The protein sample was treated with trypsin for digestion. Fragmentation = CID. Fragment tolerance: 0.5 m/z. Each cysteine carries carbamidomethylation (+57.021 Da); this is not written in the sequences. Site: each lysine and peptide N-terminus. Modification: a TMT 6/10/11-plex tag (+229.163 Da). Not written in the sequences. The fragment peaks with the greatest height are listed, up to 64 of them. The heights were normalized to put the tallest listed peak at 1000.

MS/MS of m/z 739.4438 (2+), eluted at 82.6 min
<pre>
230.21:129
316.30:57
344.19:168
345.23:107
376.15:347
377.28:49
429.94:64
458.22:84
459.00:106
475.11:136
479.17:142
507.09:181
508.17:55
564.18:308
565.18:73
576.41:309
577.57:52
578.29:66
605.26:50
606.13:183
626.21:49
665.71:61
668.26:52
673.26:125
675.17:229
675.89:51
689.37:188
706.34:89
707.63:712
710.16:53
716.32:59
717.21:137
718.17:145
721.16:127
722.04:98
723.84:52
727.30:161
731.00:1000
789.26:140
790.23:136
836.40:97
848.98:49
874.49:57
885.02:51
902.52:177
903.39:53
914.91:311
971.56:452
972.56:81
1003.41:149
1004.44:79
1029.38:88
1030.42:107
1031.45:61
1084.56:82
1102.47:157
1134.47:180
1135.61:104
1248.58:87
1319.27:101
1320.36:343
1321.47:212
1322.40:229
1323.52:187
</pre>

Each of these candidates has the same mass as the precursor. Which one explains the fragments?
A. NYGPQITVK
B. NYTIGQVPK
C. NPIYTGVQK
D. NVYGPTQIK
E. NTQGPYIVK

A, i.e. NYGPQITVK.

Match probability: 0.99
Ion assignments: 316.30: a1; 344.19: b1; 376.15: y1; 377.28: y1 13C; 458.22: y2-17 or y6^2; 475.11: y2; 479.17: a2; 507.09: b2; 508.17: b2 13C; 564.18: b3; 565.18: b3 13C; 576.41: y3; 577.57: y3 13C; 689.37: y4; 789.26: b5; 874.49: a6; 902.52: b6; 903.39: b6 13C; 971.56: y7; 972.56: y7 13C; 1003.41: b7; 1004.44: b7 13C; 1084.56: b8-18; 1102.47: b8; 1134.47: y8; 1135.61: y8 13C